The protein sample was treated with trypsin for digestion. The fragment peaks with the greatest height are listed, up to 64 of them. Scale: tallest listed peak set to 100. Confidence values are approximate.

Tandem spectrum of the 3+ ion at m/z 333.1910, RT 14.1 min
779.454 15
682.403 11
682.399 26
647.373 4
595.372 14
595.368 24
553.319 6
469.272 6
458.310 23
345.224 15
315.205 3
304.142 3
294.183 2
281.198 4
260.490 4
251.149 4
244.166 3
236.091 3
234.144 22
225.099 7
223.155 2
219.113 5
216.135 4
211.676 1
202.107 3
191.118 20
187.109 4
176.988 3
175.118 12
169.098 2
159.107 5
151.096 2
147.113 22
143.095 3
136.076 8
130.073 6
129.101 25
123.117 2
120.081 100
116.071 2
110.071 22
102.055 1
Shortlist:
1) FAPSHLGLR (prob. 99%)
Modifications: none | Formula: C46H72N14O11 | Error: +0.7 ppm | Bonds covered: 6 of 8 | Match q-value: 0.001 | Stretches of unproven order: F1-A2, G7-L8
Fragment matches: 120.081 is Imm-F | 682.399 is y6 | 595.368 is y5 | 458.310 is y4 | 110.071 is Imm-H | 191.118 is a2 | 345.224 is y3 | 779.454 is y7 | 175.118 is y1 | 225.099 is int. SH | 219.113 is b2 | 251.149 is int. HL | 260.490 is y7³⁺ | 169.098 is int. AP | 223.155 is int. HL-CO